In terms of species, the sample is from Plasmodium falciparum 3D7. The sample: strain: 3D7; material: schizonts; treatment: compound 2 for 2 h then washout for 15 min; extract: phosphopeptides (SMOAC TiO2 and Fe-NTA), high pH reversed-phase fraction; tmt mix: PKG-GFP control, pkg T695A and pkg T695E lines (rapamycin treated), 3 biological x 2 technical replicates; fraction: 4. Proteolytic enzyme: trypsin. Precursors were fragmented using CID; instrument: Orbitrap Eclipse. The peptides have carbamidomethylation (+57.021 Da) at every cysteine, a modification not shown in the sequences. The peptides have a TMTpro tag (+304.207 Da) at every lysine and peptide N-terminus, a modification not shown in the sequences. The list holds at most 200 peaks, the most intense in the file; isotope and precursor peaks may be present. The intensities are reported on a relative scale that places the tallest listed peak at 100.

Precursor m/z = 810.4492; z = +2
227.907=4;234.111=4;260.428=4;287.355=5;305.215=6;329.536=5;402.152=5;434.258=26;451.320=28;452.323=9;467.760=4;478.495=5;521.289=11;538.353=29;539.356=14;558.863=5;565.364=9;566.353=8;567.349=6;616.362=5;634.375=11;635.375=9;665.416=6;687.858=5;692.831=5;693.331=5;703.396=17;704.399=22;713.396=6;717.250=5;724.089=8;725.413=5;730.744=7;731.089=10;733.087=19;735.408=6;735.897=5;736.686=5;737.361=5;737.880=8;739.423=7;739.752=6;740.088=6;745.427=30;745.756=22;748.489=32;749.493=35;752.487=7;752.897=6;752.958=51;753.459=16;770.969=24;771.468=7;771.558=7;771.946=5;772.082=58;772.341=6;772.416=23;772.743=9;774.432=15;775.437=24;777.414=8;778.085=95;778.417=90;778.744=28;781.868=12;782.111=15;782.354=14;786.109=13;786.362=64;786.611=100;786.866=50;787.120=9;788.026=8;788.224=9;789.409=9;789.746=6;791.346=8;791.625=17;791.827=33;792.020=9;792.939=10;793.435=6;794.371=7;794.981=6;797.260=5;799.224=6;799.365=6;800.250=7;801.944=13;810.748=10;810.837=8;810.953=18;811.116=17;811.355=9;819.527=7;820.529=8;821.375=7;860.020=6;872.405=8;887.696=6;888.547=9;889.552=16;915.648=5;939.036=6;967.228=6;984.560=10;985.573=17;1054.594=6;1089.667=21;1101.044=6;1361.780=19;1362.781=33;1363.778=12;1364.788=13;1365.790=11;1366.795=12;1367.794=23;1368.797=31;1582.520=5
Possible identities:
  ESLS[+79.9663]APISK [strong]
Modifications: phosphorylation on S4
Formula: C56[13C]14H121N12[15N]4O24P
Error: +0.6 ppm
Matched intensity: 14%
Bonds covered: 7 of 8
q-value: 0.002
Protein: Regulator of chromosome condensation, putative (PF3D7_0711500, C0H4M6)
Species: Plasmodium falciparum
Neutral mass: 1618.884 Da
Residues whose order the peaks leave open: P6-I7
Interpreted peaks:
* 451.32 = y1
* 538.35 = y2
* 748.49 = y4
* 819.53 = y5
* 434.26 = b1
* 521.29 = b2
* 634.38 = b3
* 872.41 = b5
* 888.55 = y6-H3PO4
* 616.36 = b3-H2O
* 703.40 = b4-H3PO4
* 774.43 = b5-H3PO4
* 984.56 = b7-H3PO4
* 801.94 = prec-NH3++
* 305.22 = whole tag
* 452.32 = y1 iso1
* 539.36 = y2 iso1